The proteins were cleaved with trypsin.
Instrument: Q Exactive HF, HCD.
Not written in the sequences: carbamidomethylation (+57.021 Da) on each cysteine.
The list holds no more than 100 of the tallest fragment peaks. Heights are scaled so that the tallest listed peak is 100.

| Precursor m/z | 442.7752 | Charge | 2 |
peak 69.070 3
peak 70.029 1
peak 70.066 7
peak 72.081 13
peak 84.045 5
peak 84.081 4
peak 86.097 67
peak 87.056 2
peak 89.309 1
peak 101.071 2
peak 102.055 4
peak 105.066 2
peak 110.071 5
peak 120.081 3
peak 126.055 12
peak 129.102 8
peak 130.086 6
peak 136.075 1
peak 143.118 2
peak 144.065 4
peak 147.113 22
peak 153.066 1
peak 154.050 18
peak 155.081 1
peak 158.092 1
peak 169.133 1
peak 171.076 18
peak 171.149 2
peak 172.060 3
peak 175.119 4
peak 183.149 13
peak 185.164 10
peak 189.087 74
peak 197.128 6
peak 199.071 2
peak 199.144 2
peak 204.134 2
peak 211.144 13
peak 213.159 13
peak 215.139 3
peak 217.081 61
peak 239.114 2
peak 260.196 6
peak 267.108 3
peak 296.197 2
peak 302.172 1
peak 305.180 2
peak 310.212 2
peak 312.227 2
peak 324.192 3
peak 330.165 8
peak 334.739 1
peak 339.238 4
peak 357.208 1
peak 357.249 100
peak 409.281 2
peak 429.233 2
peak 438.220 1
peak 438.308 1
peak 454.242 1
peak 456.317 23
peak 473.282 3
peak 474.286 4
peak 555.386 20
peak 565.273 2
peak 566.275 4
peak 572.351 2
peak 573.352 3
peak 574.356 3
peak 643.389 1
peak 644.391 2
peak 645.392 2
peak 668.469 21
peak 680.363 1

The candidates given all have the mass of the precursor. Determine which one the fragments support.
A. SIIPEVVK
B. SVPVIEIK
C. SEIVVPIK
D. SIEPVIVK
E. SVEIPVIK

The peptide is SEIVVPIK (C).

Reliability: 99%
Matched peaks: y3 357.249, a2 189.087, Imm-L/I 86.097, b2 217.081, y4 456.317, y1 147.113, y6 668.469, y5 555.386, internal PI-CO 183.149, internal PI 211.144, Imm-V 72.081, internal IV 213.159, internal IV-CO 185.164, b3 330.165, y1-H2O 129.102, Imm-P 70.066, y1-NH3 130.086, internal VP 197.128, y2 260.196, Imm-E-H2O 84.045, Imm-K-NH3 84.081, Imm-E 102.055, y3-H2O 339.238, internal VVP 296.197, internal VPI 310.212, internal IVV 312.227, b2-H2O 199.071, internal IVVP 409.281, b4 429.233, internal VV 199.144, internal VV-CO 171.149, internal VP-CO 169.133, y4-H2O 438.308, y6^2 334.739, a3 302.172